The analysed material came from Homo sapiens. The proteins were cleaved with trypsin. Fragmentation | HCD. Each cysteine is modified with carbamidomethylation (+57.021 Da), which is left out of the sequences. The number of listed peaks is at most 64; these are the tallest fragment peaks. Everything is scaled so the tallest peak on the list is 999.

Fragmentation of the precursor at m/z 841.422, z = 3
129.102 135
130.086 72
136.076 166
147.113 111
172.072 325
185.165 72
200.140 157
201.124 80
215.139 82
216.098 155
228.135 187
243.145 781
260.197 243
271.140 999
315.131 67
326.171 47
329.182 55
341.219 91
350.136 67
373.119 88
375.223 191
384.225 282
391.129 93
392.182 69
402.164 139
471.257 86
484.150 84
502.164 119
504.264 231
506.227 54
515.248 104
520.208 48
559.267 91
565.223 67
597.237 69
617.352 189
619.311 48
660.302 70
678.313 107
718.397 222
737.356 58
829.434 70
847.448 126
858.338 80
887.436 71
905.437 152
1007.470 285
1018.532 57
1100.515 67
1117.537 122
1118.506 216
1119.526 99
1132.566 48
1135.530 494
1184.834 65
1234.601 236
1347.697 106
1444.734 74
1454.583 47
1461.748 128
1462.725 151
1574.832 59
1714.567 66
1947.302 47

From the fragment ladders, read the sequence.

The precursor sits at m/z 841.422 with charge 3+, so the neutral mass is 2521.244 Da.

y series, reading in from the C-terminus, initial value water plus a proton (19.018):
y1 147.113: +128.095 = K
y2 260.197: +113.084 = L/I
y3 375.223: +115.026 = D
y4 504.264: +129.041 = E
y5 617.352: +113.088 = L/I
y6 718.397: +101.045 = T
y7 847.448: +129.051 = E
y8 1007.470: +160.022 = C(+57.02)
y9 1135.530: +128.060 = Q
y10 1234.601: +99.071 = V
y11 1347.697: +113.096 = L/I
y12 1461.748: +114.051 = N
y13 1574.832: +113.084 = L/I
Final y -> MH+: 947.42 = an unread stretch

The b ladder begins at 1.007 (a proton) and is read from the N-terminus:
b2 172.072: +171.065 = a gap, perhaps G + N
b3 271.140: +99.068 = V
b4 384.225: +113.085 = L/I
b5 471.257: +87.032 = S

Joining the ladders at b 471.257 and y 1574.832: 477.17 = an unread stretch

That gives {171.065}VLS{477.17}LNLVQCETLEDLK; these steps do not settle the rest. L stands for leucine or isoleucine, which have the same mass.

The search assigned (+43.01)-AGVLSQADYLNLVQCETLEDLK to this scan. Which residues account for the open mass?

171.065: (+43.01)-AG, 171.064 by calculation
477.17: QADY, 477.186 by calculation
Whole peptide: calculated 2521.237 Da, measured 2521.244.

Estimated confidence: 0.99
Assigned peaks:
y1-H2O	129.10
y1-NH3	130.09
Y immonium	136.08
y1	147.11
b2	172.07
LN-CO internal	200.14
LS internal	201.12
TL internal	215.14
SQ internal	216.10
LN internal	228.14
a3	243.15
y2	260.20
b3	271.14
QAD internal	315.13
LSQ internal	329.18
LNL internal	341.22
ADY internal	350.14
CET-H2O internal	373.12
y3	375.22
b4	384.23
CET internal	391.13
DYL internal	392.18
SQAD internal	402.16
b5	471.26
y4	504.26
DYLN internal	506.23
y9-H2O++	559.27
y5	617.35
y6	718.40
y7-H2O	829.43
y7	847.45
y8	1007.47
y9-H2O	1117.54
y9-NH3	1118.51
y9	1135.53
y10	1234.60
y11	1347.70
y12	1461.75
y13	1574.83